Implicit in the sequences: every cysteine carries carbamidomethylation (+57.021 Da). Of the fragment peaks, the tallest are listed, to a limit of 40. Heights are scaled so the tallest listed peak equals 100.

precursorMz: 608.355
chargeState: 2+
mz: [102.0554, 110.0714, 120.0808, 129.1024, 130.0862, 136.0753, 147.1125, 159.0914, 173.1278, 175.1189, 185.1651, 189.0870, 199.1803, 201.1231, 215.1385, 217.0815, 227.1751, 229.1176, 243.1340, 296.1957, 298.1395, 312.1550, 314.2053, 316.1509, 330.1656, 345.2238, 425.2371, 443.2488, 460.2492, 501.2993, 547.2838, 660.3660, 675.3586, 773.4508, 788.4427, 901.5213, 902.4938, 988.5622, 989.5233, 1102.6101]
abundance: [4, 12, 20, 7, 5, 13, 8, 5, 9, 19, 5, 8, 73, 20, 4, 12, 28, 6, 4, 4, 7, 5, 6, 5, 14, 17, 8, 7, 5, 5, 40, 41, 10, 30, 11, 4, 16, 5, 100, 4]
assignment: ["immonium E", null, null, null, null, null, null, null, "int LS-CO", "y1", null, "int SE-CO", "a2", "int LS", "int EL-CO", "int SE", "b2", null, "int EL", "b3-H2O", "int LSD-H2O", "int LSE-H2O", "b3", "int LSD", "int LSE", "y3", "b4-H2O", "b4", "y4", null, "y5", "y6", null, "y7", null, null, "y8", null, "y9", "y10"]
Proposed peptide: LLSELLSDAVR - 0.90
Modifications: none
Elemental formula: C53H94N14O18
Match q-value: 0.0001
From protein: Interferon regulatory factor 2-binding protein 1 (irf2bp1, Q1LV17)
Taxon: Danio rerio
Residues the ladder does not order: A9-V10

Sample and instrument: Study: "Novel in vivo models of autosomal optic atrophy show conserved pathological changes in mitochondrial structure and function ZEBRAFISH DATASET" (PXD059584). Species: Danio rerio. Experimental condition: material: larval heads. Digestion of the proteins employed trypsin. The peptides were measured on Q Exactive. Fragment peaks have been charge-reduced to 1+ wherever their charge could be determined.